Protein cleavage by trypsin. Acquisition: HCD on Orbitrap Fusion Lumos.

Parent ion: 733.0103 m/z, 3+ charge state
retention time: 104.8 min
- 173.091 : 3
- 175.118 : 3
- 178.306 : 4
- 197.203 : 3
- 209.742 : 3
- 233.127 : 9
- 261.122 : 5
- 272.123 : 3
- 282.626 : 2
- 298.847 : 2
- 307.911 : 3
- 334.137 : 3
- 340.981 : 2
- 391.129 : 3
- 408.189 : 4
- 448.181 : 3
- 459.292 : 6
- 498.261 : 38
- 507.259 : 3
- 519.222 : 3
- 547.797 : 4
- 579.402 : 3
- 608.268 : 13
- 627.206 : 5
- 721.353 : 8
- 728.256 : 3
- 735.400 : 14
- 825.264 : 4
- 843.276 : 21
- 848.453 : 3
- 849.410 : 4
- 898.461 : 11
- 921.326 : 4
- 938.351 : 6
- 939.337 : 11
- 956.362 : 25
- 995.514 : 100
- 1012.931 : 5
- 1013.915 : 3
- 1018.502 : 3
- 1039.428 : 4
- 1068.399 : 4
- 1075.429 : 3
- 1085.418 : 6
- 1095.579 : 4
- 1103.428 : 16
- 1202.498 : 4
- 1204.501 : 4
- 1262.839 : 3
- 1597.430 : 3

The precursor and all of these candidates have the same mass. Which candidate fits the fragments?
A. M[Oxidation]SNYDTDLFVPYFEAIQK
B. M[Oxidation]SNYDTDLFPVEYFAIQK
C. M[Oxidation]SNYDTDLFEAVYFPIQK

A, that is, M[Oxidation]SNYDTDLFVPYFEAIQK. Totals of matched b and y ions: 12 for A, 9 for B and 7 for C.

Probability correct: 99%
Peak assignments:
459.292 y4
735.400 y6 +FE
898.461 y7 +Y
995.514 y8 +P
498.261 y8^2+
547.797 y9^2+ +V
627.206 b5
728.256 b6 +T
843.276 b7 +D
956.362 b8 +L
1103.428 b9 +F
1202.498 b10 +V
448.181 b4-64
825.264 b7-18
938.351 b8-18
939.337 b8-17
1039.428 b9-64
1085.418 b9-18
1075.429 a9
233.127 internal PY-28
261.122 internal PY
408.189 internal PYF
507.259 internal FVPY
608.268 internal PYFEA
721.353 internal PYFEAI